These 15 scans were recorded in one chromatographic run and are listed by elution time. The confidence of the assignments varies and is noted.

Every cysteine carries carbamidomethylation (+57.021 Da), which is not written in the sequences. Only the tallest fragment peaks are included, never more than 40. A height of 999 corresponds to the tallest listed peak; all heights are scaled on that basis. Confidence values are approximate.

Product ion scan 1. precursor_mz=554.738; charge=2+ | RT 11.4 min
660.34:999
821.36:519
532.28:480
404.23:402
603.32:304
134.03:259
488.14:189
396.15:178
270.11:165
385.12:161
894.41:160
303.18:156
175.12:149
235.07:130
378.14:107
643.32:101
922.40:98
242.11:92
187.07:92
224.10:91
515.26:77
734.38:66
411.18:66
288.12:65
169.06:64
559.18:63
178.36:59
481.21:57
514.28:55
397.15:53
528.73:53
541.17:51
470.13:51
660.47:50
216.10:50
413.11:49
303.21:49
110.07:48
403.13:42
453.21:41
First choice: not identified

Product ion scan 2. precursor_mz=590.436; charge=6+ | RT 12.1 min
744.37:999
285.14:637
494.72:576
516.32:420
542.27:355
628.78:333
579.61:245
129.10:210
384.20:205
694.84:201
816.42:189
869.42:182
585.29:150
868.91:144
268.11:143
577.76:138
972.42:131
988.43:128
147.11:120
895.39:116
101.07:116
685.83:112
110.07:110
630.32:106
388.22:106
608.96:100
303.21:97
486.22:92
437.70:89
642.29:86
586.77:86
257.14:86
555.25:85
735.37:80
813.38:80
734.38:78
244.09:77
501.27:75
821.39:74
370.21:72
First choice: GGQAHHGTQNPSQDQGNSPSGKGLSSQCSN[Deamidated]TEKR
Chance of being right: 40%
Could also be: GGQAHHGTQNPSQDQGNSPSGKGLSSQ[Deamidated]CSNTEKR (5%)
Same sequence; the site is what is uncertain.
Explained peaks, assuming the first: y2 (303.21) | y6 (735.37) | y7 (895.39) | y16++ (868.91) | y16+++ (579.61) | b9++ (437.70) | b10 (988.43) | b10++ (494.72) | b12++ (586.77) | y5-H2O (630.32) | b10-NH3++ (486.22) | b12-H2O++ (577.76) | b13-NH3++ (642.29) | PSGK internal (370.21) | immonium Q (101.07) | immonium H (110.07)

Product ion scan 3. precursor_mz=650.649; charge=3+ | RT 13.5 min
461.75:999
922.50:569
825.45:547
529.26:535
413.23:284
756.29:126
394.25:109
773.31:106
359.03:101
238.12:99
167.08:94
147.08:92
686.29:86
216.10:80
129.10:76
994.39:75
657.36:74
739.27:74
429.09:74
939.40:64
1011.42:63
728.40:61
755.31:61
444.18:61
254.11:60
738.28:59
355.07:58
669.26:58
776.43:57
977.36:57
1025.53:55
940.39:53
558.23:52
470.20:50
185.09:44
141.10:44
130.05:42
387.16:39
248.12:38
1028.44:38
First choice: NTNNNQSPSAPPAKPPSTQ
Chance of being right: 99%
Could also be: n/a
Elemental formula: C80H128N26O31
Explained peaks: y1 (147.08) | y2 (248.12) | y5 (529.26) | y6 (657.36) | y7 (728.40) | y8 (825.45) | y8++ (413.23) | y9 (922.50) | y9++ (461.75) | b2 (216.10) | b4 (444.18) | b5 (558.23) | b6 (686.29) | b7 (773.31) | b10 (1028.44) | y1-NH3 (130.05) | b6-NH3 (669.26) | b7-H2O (755.31) | b7-NH3 (756.29) | b9-H2O (939.40) | b10-NH3 (1011.42) | SP-H2O internal (167.08) | SP internal (185.09) | PPAK internal (394.25)

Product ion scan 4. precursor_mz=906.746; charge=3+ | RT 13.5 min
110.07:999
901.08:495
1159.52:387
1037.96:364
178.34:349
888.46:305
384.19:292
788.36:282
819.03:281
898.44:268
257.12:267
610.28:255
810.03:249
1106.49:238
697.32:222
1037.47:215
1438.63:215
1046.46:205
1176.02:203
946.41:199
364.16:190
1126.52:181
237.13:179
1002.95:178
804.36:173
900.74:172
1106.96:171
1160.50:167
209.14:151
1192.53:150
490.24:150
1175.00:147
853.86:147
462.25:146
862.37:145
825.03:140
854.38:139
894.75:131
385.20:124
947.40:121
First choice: QQLHGQEQGHHGQEEQGLSPEHVE
Chance of being right: 90%
Could also be: n/a
Elemental formula: C112H168N38O42
Explained peaks: y3 (384.19) | y5 (610.28) | y6 (697.32) | y13 (1438.63) | y14++ (788.36) | y20++ (1106.49) | y21++ (1175.00) | b2 (257.12) | b15++ (862.37) | b4-NH3 (490.24) | b7-NH3 (804.36) | b10-NH3 (1126.52) | b15-NH3++ (853.86) | b17-NH3++ (946.41) | b18-NH3++ (1002.95) | b19-NH3++ (1046.46) | b21-NH3++ (1159.52) | prec-H2O+++ (900.74) | prec-NH3+++ (901.08) | HV-CO internal (209.14) | HV internal (237.13) | PEH internal (364.16) | immonium H (110.07)

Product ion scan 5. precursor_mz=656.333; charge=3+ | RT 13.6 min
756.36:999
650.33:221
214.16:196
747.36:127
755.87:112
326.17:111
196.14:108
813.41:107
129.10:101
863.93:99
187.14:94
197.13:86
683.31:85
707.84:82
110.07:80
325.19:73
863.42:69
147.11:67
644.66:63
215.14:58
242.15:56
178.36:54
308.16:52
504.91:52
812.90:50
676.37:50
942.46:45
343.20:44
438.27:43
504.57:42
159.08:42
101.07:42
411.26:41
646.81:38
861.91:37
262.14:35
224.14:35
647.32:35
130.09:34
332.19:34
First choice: QITIPSQEQEHSQKAN[Deamidated]K
Chance of being right: 55%
Could also be: QITIPSQEQEHSQ[Deamidated]KANK (40%)
Same sequence; the site is what is uncertain.
Explained peaks, assuming the first: y1 (147.11) | y2 (262.14) | y6 (676.37) | y7 (813.41) | y8 (942.46) | y12++ (707.84) | y13++ (756.36) | y14++ (812.90) | y15++ (863.42) | b2 (242.15) | b3 (343.20) | y1-H2O (129.10) | y1-NH3 (130.09) | y13-H2O++ (747.36) | b2-H2O (224.14) | b3-H2O (325.19) | b3-NH3 (326.17) | b4-H2O (438.27) | a1 (101.07) | a2 (214.16) | prec-H2O+++ (650.33) | IT-CO internal (187.14) | IT-H2O internal (197.13) | IT internal (215.14) | immonium H (110.07) | y15++ 13C (863.93)

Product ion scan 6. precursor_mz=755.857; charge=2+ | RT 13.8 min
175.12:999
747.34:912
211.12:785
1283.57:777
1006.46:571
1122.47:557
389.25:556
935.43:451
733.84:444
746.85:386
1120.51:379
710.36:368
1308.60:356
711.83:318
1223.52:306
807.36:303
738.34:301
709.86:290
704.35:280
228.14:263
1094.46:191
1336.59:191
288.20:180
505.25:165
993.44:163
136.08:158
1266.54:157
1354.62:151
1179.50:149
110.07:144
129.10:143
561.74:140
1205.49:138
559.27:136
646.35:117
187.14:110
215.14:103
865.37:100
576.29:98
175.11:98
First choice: ARYNAQCQ[Deamidated]ETIR
Chance of being right: 95%
Could also be: n/a
Elemental formula: C61H99N21O22S
Explained peaks: y1 (175.12) | y2 (288.20) | y3 (389.25) | y6 (807.36) | y7 (935.43) | y8 (1006.46) | y9 (1120.51) | y10 (1283.57) | b2 (228.14) | b4 (505.25) | b5 (576.29) | b6 (704.35) | b8 (993.44) | b9 (1122.47) | b9++ (561.74) | b10 (1223.52) | b11 (1336.59) | y10-NH3 (1266.54) | y11-NH3++ (711.83) | b2-NH3 (211.12) | b5-NH3 (559.27) | b10-H2O (1205.49) | a9 (1094.46) | a11 (1308.60) | prec-H2O++ (746.85) | prec-NH3++ (747.34) | TI-CO internal (187.14) | TI internal (215.14) | immonium Y (136.08)

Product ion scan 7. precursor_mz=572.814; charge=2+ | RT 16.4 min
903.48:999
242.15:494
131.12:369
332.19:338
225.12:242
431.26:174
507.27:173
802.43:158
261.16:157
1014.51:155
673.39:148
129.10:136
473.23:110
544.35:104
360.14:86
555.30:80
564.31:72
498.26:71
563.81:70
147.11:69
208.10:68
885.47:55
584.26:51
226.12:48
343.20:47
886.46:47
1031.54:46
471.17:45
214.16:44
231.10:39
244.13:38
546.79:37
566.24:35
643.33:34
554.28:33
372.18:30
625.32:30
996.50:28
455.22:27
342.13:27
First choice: LQTEELVANK
Chance of being right: 99%
Could also be: n/a
Elemental formula: C49H85N13O18
Explained peaks: y1 (147.11) | y2 (261.16) | y3 (332.19) | y4 (431.26) | y5 (544.35) | y6 (673.39) | y7 (802.43) | y8 (903.48) | y9 (1031.54) | b2 (242.15) | b3 (343.20) | y1-H2O (129.10) | y2-NH3 (244.13) | y8-H2O (885.47) | y8-NH3 (886.46) | y9-NH3 (1014.51) | y9-H2O++ (507.27) | b2-NH3 (225.12) | b4-NH3 (455.22) | b5-NH3 (584.26) | a2 (214.16) | prec-H2O++ (563.81) | TE internal (231.10) | TEE-H2O internal (342.13) | TEE internal (360.14) | EEL internal (372.18) | TEEL internal (473.23) | prec-H2O++ 13C (564.31)

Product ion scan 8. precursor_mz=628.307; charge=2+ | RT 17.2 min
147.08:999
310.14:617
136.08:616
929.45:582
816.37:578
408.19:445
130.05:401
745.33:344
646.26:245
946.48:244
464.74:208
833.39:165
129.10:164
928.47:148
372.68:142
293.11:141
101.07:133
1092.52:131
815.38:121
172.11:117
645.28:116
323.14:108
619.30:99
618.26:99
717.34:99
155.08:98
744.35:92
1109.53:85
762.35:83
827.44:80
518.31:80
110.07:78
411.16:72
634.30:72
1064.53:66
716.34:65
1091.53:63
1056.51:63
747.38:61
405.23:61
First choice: QADNPHVALYQ
Chance of being right: 99%
Could also be: n/a
Elemental formula: C55H82N16O18
Explained peaks: y1 (147.08) | y2 (310.14) | y7 (827.44) | y9 (1056.51) | b7 (762.35) | b8 (833.39) | b9 (946.48) | b10 (1109.53) | y1-NH3 (130.05) | y2-NH3 (293.11) | b4-H2O (411.16) | b6-H2O (645.28) | b6-NH3 (646.26) | b6-H2O++ (323.14) | b7-H2O (744.35) | b7-NH3 (745.33) | b7-H2O++ (372.68) | b8-H2O (815.38) | b8-NH3 (816.37) | b8-H2O++ (408.19) | b9-H2O (928.47) | b9-NH3 (929.45) | b9-H2O++ (464.74) | b10-H2O (1091.53) | b10-NH3 (1092.52) | a1 (101.07) | a2 (172.11) | prec-H2O++ (619.30) | PHVA internal (405.23) | PHVAL internal (518.31) | immonium H (110.07) | immonium Y (136.08)

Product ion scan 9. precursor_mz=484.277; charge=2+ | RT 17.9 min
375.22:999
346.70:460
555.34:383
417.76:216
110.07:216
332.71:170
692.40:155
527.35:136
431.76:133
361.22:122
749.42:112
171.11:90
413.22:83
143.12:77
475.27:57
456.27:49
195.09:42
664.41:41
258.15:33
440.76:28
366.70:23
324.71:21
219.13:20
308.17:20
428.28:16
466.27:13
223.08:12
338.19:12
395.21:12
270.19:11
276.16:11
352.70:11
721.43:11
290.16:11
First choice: RLWVHGLS
Chance of being right: 99%
Could also be: n/a
Elemental formula: C45H70N14O10
Explained peaks: y2 (219.13) | y3 (276.16) | y4 (413.22) | b2 (270.19) | b3 (456.27) | b4 (555.34) | b5 (692.40) | b5++ (346.70) | b6 (749.42) | b6++ (375.22) | b7++ (431.76) | y3-H2O (258.15) | y4-H2O (395.21) | b5-NH3++ (338.19) | b6-NH3++ (366.70) | a3 (428.28) | a4 (527.35) | a5 (664.41) | a6 (721.43) | prec-H2O++ (475.27) | GL-CO internal (143.12) | GL internal (171.11) | HG internal (195.09) | HGL internal (308.17) | immonium H (110.07)

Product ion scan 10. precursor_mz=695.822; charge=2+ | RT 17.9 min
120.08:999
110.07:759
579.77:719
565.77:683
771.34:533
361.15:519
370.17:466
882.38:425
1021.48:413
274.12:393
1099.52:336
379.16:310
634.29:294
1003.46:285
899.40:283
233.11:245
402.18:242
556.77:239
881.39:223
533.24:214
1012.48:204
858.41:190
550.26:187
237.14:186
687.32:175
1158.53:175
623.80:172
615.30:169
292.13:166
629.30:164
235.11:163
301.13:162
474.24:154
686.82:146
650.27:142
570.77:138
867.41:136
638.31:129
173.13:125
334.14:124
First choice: GSFSIQHTYHVD
Chance of being right: 99%
Could also be: n/a
Elemental formula: C62H87N17O20
Explained peaks: y2 (233.11) | y3 (370.17) | y4 (533.24) | y5 (634.29) | y6 (771.34) | y7 (899.40) | y8 (1012.48) | y9 (1099.52) | y9++ (550.26) | y10++ (623.80) | b3 (292.13) | b4 (379.16) | b8 (858.41) | b9 (1021.48) | b10 (1158.53) | b10++ (579.77) | b11++ (629.30) | y7-H2O (881.39) | y7-NH3 (882.38) | b3-H2O (274.12) | b4-H2O (361.15) | b5-H2O (474.24) | b9-H2O (1003.46) | b10-H2O++ (570.77) | prec-H2O++ (686.82) | SF internal (235.11) | HV internal (237.14) | YH internal (301.13) | HTY internal (402.18) | immonium H (110.07) | immonium F (120.08) | prec-H2O++ 13C (687.32)

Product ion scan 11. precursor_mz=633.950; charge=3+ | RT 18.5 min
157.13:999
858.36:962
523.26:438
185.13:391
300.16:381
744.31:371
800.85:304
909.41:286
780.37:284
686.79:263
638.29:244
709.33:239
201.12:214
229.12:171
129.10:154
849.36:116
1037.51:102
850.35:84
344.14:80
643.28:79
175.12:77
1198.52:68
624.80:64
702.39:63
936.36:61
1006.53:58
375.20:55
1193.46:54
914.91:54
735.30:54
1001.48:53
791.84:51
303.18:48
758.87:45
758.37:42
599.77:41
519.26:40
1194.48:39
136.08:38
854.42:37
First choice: no confident match

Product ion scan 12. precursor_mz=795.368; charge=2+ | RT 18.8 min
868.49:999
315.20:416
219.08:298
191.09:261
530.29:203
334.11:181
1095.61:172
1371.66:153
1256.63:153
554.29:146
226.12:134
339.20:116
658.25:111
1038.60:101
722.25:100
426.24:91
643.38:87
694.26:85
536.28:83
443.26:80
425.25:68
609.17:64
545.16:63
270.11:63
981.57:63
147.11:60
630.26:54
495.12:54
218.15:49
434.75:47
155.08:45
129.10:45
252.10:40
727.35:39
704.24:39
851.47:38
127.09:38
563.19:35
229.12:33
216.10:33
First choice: no reliable match

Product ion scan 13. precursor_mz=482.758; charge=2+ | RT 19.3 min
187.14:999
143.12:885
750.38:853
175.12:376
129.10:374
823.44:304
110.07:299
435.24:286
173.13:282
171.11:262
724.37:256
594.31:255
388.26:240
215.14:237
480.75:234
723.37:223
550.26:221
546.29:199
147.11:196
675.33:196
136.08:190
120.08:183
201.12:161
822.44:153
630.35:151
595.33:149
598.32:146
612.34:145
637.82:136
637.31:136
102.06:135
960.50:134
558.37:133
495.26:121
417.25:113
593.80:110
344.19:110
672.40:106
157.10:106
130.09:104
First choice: TLSIDYPR
Chance of being right: 95%
Could also be: n/a
Elemental formula: C43H69N11O14
Explained peaks: y1 (175.12) | y3 (435.24) | y4 (550.26) | y6 (750.38) | b2 (215.14) | b6-H2O (675.33) | a2 (187.14) | immonium Y (136.08)

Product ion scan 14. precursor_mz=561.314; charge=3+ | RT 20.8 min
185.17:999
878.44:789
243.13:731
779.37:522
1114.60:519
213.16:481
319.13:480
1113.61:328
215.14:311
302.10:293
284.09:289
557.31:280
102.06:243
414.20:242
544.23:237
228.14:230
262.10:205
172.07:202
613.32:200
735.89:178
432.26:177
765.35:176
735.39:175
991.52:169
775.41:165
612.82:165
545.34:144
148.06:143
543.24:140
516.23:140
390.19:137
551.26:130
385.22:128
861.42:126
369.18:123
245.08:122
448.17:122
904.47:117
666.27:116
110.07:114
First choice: LVLN[Deamidated]QPLQSYHQLK
Chance of being right: 20%
Could also be: LVLNQ[Deamidated]PLQSYHQLK (10%); LVLNQPLQ[Deamidated]SYHQLK (5%)
Same sequence; the site is what is uncertain.
Explained peaks, assuming the first: y6 (775.41) | y9 (1113.61) | y9++ (557.31) | y12++ (735.39) | b2 (213.16) | y10-NH3++ (612.82) | a2 (185.17) | immonium H (110.07) | y10-NH3++ 13C (613.32) | y12++ 13C (735.89)

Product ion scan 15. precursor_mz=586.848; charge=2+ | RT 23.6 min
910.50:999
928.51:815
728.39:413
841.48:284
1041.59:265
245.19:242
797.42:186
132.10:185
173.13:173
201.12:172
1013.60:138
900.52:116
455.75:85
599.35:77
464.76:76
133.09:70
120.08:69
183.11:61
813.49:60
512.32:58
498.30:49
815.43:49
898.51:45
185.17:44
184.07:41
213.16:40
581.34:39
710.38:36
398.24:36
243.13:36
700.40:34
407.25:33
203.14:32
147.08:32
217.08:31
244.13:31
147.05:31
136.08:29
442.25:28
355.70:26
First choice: LRELSELSLL
Chance of being right: 99%
Could also be: n/a
Elemental formula: C52H93N13O17
Explained peaks: y1 (132.10) | y2 (245.19) | b4 (512.32) | b5 (599.35) | b6 (728.39) | b7 (841.48) | b8 (928.51) | b8++ (464.76) | b9 (1041.59) | b5-H2O (581.34) | b6-H2O (710.38) | b6-H2O++ (355.70) | b8-H2O (910.50) | b8-H2O++ (455.75) | a6 (700.40) | a7 (813.49) | a8 (900.52) | a9 (1013.60) | LS-CO internal (173.13) | LS-H2O internal (183.11) | LS internal (201.12) | SE internal (217.08) | EL internal (243.13)

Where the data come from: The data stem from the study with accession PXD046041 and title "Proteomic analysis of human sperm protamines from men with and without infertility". The material is from Homo sapiens. Recorded for this sample: material: sperm; extract: acid-extracted protamines, gel bands of protamine 1 and 2. The digest was prepared with trypsin. MS instrument: Orbitrap Fusion Lumos.